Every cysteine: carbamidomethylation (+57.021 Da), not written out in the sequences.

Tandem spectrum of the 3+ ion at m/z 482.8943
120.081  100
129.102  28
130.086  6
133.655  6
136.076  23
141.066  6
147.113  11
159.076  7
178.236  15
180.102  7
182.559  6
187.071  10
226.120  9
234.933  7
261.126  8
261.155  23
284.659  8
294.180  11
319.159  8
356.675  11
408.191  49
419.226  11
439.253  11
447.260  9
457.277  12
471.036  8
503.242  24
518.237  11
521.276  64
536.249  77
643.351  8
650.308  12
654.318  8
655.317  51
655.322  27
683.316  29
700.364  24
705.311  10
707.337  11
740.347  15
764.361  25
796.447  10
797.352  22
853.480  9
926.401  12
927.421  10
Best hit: YRESFGGELM[Oxidation]NK
Probability correct: 99%
Precursor mass error: +0.1 ppm; Share of listed intensity explained: 68%; Backbone bonds with an ion: 8 of 11; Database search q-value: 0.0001; Observed mass: 1445.661 Da
Fragment assignments:
| m/z | ion |
|---|---|
| 120.081 | imm(F) |
| 129.102 | y1-H2O |
| 130.086 | y1-NH3 |
| 136.076 | imm(Y) |
| 147.113 | y1 |
| 159.076 | int GE-CO |
| 187.071 | int GE |
| 261.126 | int LM[Oxidation] |
| 261.155 | y2 |
| 408.191 | y3 |
| 457.277 | y4-CH4SO |
| 518.237 | b4-H2O |
| 521.276 | y4 |
| 536.249 | b4 |
| 655.322 | a5 |
| 683.316 | b5 |
| 700.364 | y7-CH4SO |
| 707.337 | y6 |
| 740.347 | b6 |
| 764.361 | y7 |
| 797.352 | b7 |
| 926.401 | b8 |

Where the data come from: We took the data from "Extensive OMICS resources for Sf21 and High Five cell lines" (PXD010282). The study's record names Spodoptera frugiperda and Trichoplusia ni. Sample conditions: strain: High Five; material: cells; extract: tryptic peptides, high pH reversed-phase prefractionated; method: MaxQuant Andromeda peak list, HCD FTMS. The protein sample was treated with trypsin for digestion. Fragment m/z values are singly charged equivalents where a charge could be assigned, and as recorded otherwise.